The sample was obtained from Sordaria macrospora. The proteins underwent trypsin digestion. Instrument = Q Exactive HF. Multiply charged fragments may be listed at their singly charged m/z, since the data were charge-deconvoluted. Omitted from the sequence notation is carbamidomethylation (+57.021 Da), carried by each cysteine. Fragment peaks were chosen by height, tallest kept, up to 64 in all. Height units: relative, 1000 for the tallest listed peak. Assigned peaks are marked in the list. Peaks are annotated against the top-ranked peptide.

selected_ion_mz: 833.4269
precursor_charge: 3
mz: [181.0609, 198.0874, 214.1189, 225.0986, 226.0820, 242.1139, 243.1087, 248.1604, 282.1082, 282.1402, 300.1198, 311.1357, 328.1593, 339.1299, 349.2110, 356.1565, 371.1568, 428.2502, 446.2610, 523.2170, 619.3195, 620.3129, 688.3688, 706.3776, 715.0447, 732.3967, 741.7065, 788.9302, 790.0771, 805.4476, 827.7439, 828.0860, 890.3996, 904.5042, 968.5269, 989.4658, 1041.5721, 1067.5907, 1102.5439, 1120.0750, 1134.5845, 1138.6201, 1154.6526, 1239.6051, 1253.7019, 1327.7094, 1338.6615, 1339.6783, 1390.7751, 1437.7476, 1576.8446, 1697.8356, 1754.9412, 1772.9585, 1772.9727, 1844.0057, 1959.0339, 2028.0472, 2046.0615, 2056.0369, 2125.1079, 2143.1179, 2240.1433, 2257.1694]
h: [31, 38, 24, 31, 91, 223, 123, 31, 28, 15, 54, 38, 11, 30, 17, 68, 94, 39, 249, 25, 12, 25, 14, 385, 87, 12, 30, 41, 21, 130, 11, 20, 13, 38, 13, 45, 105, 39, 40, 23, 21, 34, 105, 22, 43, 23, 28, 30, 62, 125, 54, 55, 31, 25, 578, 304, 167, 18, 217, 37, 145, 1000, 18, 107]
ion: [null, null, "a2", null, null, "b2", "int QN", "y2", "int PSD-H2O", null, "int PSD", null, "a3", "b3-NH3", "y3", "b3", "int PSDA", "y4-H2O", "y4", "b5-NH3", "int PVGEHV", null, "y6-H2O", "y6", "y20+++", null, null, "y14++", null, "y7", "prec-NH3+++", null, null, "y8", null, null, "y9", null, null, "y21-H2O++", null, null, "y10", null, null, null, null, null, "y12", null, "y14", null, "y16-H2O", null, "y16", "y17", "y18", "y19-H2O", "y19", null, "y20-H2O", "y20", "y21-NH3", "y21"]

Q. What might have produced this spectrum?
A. {"[+42.0106]-AQNPSDAPVGEHVIHVVPYPTTK": 0.99}